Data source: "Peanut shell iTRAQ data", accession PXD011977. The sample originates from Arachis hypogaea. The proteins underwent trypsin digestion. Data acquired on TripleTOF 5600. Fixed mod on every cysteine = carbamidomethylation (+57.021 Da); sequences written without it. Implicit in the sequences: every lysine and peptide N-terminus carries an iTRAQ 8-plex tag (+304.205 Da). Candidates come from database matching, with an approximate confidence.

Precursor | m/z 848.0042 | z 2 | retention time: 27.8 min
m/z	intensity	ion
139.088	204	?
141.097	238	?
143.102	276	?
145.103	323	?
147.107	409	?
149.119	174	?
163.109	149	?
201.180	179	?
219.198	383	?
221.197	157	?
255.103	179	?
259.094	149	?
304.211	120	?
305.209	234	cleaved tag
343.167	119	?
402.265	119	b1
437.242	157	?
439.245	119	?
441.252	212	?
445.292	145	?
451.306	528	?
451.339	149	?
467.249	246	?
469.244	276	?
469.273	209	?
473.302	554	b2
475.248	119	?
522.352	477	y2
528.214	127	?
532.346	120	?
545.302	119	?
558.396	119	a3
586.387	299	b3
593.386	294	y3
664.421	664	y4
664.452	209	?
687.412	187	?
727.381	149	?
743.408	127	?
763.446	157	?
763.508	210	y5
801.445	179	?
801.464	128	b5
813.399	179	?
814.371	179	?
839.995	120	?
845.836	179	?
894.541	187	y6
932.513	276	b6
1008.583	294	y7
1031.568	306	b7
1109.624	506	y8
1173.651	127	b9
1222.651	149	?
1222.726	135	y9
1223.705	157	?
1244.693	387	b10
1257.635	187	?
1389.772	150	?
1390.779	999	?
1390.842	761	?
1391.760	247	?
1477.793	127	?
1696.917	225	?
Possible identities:
1) PALTNMVAAAK (prob. 0.99)
Chemical formula: C61[13C]14H131N19[15N]2O20S | Precursor mass error: -4.2 ppm | Matched intensity: 34% | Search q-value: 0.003 | Measured neutral mass: 1693.994 Da | Order not shown by the fragments: none